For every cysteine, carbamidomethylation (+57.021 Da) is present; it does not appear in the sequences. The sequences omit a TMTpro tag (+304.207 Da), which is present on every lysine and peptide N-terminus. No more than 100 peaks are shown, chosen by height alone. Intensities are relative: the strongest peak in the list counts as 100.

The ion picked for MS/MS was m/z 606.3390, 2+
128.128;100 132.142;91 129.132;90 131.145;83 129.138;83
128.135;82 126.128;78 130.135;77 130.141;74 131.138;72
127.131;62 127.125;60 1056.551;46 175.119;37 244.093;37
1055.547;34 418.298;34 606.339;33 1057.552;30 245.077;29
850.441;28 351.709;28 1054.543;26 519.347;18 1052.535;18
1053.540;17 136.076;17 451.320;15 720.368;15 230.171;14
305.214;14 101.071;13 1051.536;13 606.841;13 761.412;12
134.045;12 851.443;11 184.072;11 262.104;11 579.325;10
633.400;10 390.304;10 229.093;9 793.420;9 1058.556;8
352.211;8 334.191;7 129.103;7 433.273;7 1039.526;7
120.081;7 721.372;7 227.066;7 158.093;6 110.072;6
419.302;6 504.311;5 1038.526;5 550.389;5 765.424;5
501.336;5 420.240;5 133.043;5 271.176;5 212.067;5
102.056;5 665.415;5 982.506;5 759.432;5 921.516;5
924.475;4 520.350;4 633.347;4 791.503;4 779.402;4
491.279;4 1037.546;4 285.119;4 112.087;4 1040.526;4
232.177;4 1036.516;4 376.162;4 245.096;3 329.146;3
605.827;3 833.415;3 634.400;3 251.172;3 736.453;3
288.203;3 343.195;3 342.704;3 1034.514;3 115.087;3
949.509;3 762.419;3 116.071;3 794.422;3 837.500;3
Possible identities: {"QAEQYLR": "secure"}
Chemical formula: C47[13C]7H87N13[15N]2O16 | Calculated monoisotopic mass: 1210.6631 Da | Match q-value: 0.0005 | Precursor neutral mass: 1210.663 Da
Interpreted peaks:
101.071	imm(Q)
102.056	imm(E)
112.087	imm(R-NH3)
126.128	reporter ion
127.125	reporter ion
127.131	reporter ion
128.128	reporter ion
128.135	reporter ion
129.132	reporter ion
129.138	reporter ion
130.135	reporter ion
130.141	reporter ion
131.138	reporter ion
131.145	reporter ion
132.142	reporter ion
136.076	imm(Y)
158.093	y(1)-NH3
175.119	y(1)
271.176	y(2)-NH3
288.203	y(2)
305.214	whole tag
433.273	b(1)
504.311	b(2)
579.325	y(4)
606.339	precursor++
606.841	precursor++ isotope
633.347	b(3)
761.412	b(4)
762.419	b(4) isotope
779.402	y(6)
924.475	b(5)

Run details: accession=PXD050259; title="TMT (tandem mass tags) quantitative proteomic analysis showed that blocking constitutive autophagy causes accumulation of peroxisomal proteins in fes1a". Sample from Arabidopsis thaliana. Experimental condition: material: seedlings; medium: MS solid medium. Protease used: trypsin. MS instrument: Q Exactive HF | fragmentation: HCD.